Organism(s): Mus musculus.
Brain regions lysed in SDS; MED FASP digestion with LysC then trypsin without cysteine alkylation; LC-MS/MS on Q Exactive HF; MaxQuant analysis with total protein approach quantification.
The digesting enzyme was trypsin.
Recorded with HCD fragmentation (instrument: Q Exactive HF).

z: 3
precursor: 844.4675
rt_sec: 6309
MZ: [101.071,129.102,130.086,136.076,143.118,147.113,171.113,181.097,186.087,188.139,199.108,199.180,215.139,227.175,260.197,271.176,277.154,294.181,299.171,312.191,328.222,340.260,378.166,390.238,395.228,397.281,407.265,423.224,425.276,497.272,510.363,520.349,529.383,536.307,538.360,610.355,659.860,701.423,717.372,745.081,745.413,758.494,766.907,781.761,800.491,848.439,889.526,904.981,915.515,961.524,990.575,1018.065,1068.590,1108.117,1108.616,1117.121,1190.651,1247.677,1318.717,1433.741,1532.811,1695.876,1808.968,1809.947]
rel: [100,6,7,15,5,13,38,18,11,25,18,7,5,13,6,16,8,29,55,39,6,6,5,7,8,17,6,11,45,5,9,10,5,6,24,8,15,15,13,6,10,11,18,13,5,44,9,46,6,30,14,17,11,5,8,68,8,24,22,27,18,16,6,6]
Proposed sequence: IGQPTLLLYVDAGAETMTQRLLK (prob. 99%)
Modifications: none; Elemental formula: C113H191N29O34S; Precursor error: -0.9 ppm; Explained intensity: 89%; Protein: Adenylate kinase isoenzyme 1 (Ak1, Q9R0Y5); Measured neutral mass: 2530.381 Da; Order taken from the database: I1-G2, A14-E15, T18-Q19, R20-L21
Annotated peaks: imm. Q (101.071) | y20++ (1117.121) | b3+ (299.171) | y16++ (904.981) | internal PTLL (425.276) | y15++ (848.439) | internal PTL (312.191) | b2+ (171.113) | y17++ (961.524) | internal PTL-H2O (294.181) | y13+ (1433.741) | internal PTLLL (538.360) | y11+ (1247.677) | y12+ (1318.717) | internal PT (199.108) | y14++ (766.907) | y14+ (1532.811) | internal PT-H2O (181.097) | y18++ (1018.065) | a3+ (271.176) | y15+ (1695.876) | internal PTLLLY (701.423) | y12++ (659.860) | imm. Y (136.076) | y8+ (990.575) | y1+ (147.113) | y13++ (717.372) | internal LL (227.175) | internal GQ (186.087) | y19++ (1068.590) | y6+ (758.494) | y20+++ iso1 (745.413) | y7+ (889.526) | y10+ (1190.651) | y20-H2O++ iso1 (1108.616) | internal LY (277.154) | b6+ (610.355) | internal LLY (390.238) | y1-NH3+ (130.086) | internal LL-CO (199.180) | y2+ (260.197) | y20+++ (745.081) | y1-H2O+ (129.102) | internal TLL (328.222) | y16+ (1808.968) | internal LLL (340.260) | internal YVD (378.166) | internal TL (215.139) | b5+ (497.272) | y4+ (529.383) | y20-H2O++ (1108.117) | a2+ (143.118)